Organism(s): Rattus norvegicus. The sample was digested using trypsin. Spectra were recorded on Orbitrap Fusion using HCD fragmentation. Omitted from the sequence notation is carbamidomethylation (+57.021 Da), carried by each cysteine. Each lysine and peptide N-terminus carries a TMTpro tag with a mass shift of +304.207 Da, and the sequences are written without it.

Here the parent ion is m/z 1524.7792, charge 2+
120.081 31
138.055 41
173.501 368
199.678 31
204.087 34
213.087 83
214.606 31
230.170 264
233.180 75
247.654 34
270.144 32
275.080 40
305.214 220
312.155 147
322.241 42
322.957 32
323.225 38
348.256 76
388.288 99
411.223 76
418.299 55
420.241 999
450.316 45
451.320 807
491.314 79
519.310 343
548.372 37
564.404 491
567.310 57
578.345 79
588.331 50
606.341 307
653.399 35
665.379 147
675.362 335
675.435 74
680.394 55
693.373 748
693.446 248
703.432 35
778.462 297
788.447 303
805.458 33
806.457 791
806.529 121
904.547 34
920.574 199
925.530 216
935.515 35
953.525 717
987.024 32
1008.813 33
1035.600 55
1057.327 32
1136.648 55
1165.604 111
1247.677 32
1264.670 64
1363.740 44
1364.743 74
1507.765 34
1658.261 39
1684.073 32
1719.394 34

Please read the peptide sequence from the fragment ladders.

The precursor has m/z 1524.7792 and charge 2+, which gives a neutral mass of 3047.544 Da.

y fragments, read from the C-terminus, starting with one water and one proton (19.018):
y1 451.320: +432.302 = K(+304.21)
y2 564.404: +113.084 = L/I
y3 693.446: +129.042 = E
y4 806.529: +113.083 = L/I
y5 920.574: +114.045 = N
y6 1035.600: +115.026 = D
y7 1136.648: +101.048 = T
Interval from the last y ion to the full peptide (MH+): 1911.90 = an unresolved gap

b series | from N-terminus | start H+ (1.007):
b1 420.241: +419.234 = D with the terminal +304.21
b2 519.310: +99.069 = V
b3 606.341: +87.031 = S
b4 693.373: +87.032 = S
b5 806.457: +113.084 = L/I
b6 953.525: +147.068 = F
b8 1165.604: +212.079 = possibly D + P
b9 1264.670: +99.066 = V
b10 1363.740: +99.070 = V

Between the cleavages of b 1363.740 and y 1136.648, by the precursor mass: 549.17 = an unresolved gap

That gives DVSSLF[212.079]VV[549.17]TDNLELK; these steps do not settle the rest. Read L as L or I.

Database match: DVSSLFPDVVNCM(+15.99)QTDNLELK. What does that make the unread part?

- PD: calculated 212.080, observed 212.079
- NC(+57.02)M(+15.99)Q: calculated 549.168, observed 549.17
The peptide's calculated mass is 3047.544 Da.

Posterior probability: 99%
Marked peaks:
- imm(F), 120.081
- PD internal, 213.087
- NC internal, 275.080
- intact tag, 305.214
- PDV internal, 312.155
- PDVV internal, 411.223
- b1+, 420.241
- y1+, 451.320
- a2+, 491.314
- b2+, 519.310
- y2+, 564.404
- a3+, 578.345
- b3-H2O+, 588.331
- b3+, 606.341
- a4+, 665.379
- b4-H2O+, 675.362
- y3-H2O+, 675.435
- b4+, 693.373
- y3+, 693.446
- a5+, 778.462
- b5-H2O+, 788.447
- b5+, 806.457
- y4+, 806.529
- y5+, 920.574
- a6+, 925.530
- b6-H2O+, 935.515
- b6+, 953.525
- y6+, 1035.600
- y7+, 1136.648
- b8+, 1165.604
- y8-NH3+, 1247.677
- b9+, 1264.670
- b10+, 1363.740
- y10-CH4SO+, 1507.765